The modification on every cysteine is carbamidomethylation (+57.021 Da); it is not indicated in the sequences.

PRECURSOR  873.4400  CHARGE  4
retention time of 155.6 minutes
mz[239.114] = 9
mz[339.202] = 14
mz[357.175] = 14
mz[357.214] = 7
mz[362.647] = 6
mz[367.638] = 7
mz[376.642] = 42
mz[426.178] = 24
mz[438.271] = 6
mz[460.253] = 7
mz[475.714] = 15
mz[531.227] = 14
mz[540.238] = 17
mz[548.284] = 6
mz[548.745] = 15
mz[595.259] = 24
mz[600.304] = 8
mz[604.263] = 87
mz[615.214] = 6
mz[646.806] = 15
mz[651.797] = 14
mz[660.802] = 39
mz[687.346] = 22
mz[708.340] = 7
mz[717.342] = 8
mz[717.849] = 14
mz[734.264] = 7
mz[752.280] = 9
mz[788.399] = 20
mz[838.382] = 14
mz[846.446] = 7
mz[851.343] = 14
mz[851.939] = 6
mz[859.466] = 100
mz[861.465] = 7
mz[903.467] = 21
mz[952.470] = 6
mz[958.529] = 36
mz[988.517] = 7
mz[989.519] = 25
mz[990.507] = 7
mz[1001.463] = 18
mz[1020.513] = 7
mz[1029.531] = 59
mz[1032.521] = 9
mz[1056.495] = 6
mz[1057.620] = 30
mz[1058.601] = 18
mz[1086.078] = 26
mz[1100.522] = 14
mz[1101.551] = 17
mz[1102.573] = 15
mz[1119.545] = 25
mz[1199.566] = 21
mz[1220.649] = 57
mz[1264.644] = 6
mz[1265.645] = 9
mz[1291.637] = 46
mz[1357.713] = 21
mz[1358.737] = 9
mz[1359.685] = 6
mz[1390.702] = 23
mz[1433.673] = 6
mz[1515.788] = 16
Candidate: HTTCN[+0.9840]HVVEQLLPTSAWGTHYVVPTLASQSR
Conf.: very high
Chemical formula: C153H236N44O48S
Calculated monoisotopic mass: 3489.7099 Da
Mass error: +6.0 ppm
Bond coverage: 16 of 30
From protein: IgGFc-binding protein (FCGBP, Q9Y6R7)
Location: 232-262
Neutral mass: 3489.731 Da
Fragment matches:
* 239.114 = b2
* 357.175 = internal-VEQ
* 367.638 = b6-H2O 2+
* 376.642 = b6 2+
* 426.178 = b7 2+
* 475.714 = b8 2+
* 531.227 = b9-H2O 2+
* 540.238 = b9 2+
* 548.284 = y5
* 595.259 = b10-H2O 2+
* 604.263 = b10 2+
* 615.214 = b5
* 651.797 = b11-H2O 2+
* 660.802 = b11 2+
* 708.340 = b12-H2O 2+
* 717.342 = b12 2+
* 734.264 = b6-H2O
* 752.280 = b6
* 851.343 = b7
* 859.466 = y8
* 958.529 = y9
* 1020.513 = y19-H2O 2+
* 1029.531 = y19 2+
* 1057.620 = y10
* 1086.078 = y20 2+
* 1220.649 = y11
* 1357.713 = y12
* 1433.673 = b12
* 1515.788 = y14
Likely also present: AATIVATSEGSLWGLDR, charge 2, m/z 873.96; its peaks: b4 357.214, y4 460.253, y7 846.446, y8 903.467, y10 1119.545, y12 1291.637, y13 1390.702

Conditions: Species: Homo sapiens. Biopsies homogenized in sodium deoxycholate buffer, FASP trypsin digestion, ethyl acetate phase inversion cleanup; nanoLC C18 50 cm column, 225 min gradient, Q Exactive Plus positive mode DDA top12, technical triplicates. Experimental condition: material: colon mucosa biopsy (sigmoid); clinical group: ulcerative colitis (non-inflamed tissue); method: nanoLC C18, Q Exactive Plus, positive DDA, label-free. The peptides come from proteins digested with trypsin. The data were collected using HCD fragmentation.